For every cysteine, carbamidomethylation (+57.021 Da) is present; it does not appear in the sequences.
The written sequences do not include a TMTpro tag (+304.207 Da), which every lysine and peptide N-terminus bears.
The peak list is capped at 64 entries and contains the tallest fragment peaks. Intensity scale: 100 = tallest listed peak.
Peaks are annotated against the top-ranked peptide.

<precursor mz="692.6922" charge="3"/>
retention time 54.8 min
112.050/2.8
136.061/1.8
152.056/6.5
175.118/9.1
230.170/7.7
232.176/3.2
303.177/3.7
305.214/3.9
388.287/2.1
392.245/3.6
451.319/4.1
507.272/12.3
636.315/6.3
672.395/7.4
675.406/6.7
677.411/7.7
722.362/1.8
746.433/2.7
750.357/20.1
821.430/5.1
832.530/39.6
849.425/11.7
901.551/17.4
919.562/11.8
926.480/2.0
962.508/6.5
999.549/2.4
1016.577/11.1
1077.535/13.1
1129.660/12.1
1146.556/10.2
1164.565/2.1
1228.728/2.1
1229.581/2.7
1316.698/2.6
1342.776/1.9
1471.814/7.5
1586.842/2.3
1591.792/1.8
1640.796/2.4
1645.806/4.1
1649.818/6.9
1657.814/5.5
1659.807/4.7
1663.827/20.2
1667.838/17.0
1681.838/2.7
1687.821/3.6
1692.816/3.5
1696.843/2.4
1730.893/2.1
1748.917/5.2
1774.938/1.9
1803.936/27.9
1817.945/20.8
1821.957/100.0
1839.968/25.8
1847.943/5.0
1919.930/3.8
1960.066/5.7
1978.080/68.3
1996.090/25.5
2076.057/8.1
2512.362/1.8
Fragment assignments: 175.118 = y1, 303.177 = y2, 305.214 = cleaved tag, 392.245 = b1, 507.272 = b2, 636.315 = b3, 722.362 = a4, 750.357 = b4, 821.430 = a5, 832.530 = y4, 849.425 = b5, 901.551 = y5-H3PO4, 962.508 = b6, 1016.577 = y6-H3PO4, 1077.535 = b7, 1129.660 = y7-H3PO4, 1146.556 = b8-H3PO4, 1228.728 = y8-H3PO4, 1342.776 = y9-H3PO4, 1471.814 = y10-H3PO4, 1586.842 = y11-H3PO4, 2076.057 = precursor
Assignment: SDENVLDS(ph)PKQR
Assignment confidence: 99%
Next best: none
PTMs: phosphorylation on S8
Chemical formula: C72[13C]14H145N20[15N]4O32P
Calculated mass: 2075.0545 Da
Share of listed intensity explained: 32%
Source protein: Bridge-like lipid transfer protein family member 1 (Bltp1, A2AAE1)
Location: 1348-1359

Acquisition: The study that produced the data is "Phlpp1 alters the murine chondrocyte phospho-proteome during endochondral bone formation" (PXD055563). This sample is of Mus musculus origin. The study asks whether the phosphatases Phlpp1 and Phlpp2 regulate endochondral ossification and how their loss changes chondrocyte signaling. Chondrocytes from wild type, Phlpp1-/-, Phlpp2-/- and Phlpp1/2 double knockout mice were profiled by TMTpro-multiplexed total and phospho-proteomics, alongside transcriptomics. Conditions of this sample: material: chondrocytes; extract: phosphopeptide enriched (Fe-NTA); fraction: 01. The digestion used trypsin. Instrument used: Orbitrap Fusion Lumos.